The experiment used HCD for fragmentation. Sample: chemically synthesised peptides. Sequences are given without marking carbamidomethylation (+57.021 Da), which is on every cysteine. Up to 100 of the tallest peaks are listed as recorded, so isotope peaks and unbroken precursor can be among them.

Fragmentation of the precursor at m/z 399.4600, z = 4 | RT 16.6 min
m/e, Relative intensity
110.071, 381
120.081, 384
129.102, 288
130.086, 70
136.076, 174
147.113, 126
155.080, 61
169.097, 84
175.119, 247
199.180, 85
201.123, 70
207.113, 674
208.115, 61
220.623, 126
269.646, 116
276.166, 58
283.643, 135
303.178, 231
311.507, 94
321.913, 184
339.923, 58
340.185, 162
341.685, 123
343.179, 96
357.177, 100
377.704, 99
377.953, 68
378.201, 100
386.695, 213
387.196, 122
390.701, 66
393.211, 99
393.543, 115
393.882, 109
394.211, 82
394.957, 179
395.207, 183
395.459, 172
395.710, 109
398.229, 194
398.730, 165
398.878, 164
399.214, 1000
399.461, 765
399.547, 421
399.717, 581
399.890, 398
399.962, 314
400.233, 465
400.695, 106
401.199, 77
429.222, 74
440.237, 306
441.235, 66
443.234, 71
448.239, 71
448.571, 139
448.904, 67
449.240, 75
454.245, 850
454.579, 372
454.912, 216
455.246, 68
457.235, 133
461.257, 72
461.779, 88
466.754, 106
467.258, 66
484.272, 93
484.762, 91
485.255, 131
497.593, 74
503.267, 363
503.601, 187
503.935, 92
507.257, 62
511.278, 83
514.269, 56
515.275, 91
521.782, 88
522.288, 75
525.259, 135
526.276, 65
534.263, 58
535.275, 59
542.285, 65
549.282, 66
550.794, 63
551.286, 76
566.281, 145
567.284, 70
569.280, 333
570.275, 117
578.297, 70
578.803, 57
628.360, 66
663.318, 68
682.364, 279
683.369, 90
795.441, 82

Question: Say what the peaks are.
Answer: 175.119 = y1 +R | 303.178 = y2 +Q | 440.237 = y3 +H | 220.623 = y3^2+ | 569.280 = y4 +E | 682.364 = y5 +I | 341.685 = y5^2+ | 795.441 = y6 +L | 466.754 = y7^2+ +H | 311.507 = y7^3+ | 454.245 = y11^3+ | 503.267 = y12^3+ +F | 377.704 = y12^4+ | 663.318 = b6 | 457.235 = b8^2+ +HL | 578.297 = b10^2+ +IE | 207.113 = a2 | 394.957 = precursor-18^4+ | 395.207 = precursor-17^4+ | 399.461 = precursor^4+ | 429.222 = internal SRNA | 110.071 = H immonium | 120.081 = F immonium | 208.115 = a2 isotope | 377.953 = y12^4+ isotope | 378.201 = y12^4+ 2nd isotope | 395.459 = precursor-17^4+ isotope | 395.710 = precursor-17^4+ 2nd isotope | 454.579 = y11^3+ isotope | 454.912 = y11^3+ 2nd isotope | 455.246 = y11^3+ 3rd isotope | 467.258 = y7^2+ isotope | 503.601 = y12^3+ isotope | 503.935 = y12^3+ 2nd isotope | 578.803 = b10^2+ isotope | 683.369 = y5 isotope

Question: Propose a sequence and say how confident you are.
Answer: SFSRNAHLIEHQR, probability 99%